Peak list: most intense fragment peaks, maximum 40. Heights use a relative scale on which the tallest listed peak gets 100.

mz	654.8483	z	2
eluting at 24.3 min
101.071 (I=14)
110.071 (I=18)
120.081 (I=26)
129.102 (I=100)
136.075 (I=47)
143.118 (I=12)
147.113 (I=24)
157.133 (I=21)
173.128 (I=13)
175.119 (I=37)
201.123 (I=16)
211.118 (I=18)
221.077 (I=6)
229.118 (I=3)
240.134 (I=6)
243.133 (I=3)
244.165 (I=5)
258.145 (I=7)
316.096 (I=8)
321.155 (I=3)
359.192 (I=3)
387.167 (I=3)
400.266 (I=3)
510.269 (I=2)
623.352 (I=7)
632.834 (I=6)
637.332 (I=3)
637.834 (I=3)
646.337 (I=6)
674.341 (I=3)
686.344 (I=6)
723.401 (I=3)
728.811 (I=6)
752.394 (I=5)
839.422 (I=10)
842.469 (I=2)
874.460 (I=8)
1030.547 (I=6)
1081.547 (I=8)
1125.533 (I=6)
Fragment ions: {"175.119": "y1", "510.269": "y4", "623.352": "y5", "752.394": "y6", "839.422": "y7", "1081.547": "y9", "686.344": "b6", "321.155": "y2-NH3", "211.118": "b2-NH3", "646.337": "prec-NH3++", "136.075": "imm Y"}
Best candidate: ARLESEIATYR
Reliability: 99%
Alternatives: none
Formula: C56H93N17O19
Precursor mass error: -1.0 ppm
Protein: Keratin 36 (KRT36, A0A452FUX2)
Location: 384-394
Taxon: Capra hircus
Precursor neutral mass: 1307.682 Da
Order not fixed by the main ion series: A1-R2, L3-E4, A8-Y10

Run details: The sample is from Capra hircus. Recorded for this sample: material: rumen fluid. Proteins were digested with trypsin. The measurements were made on Q Exactive HF.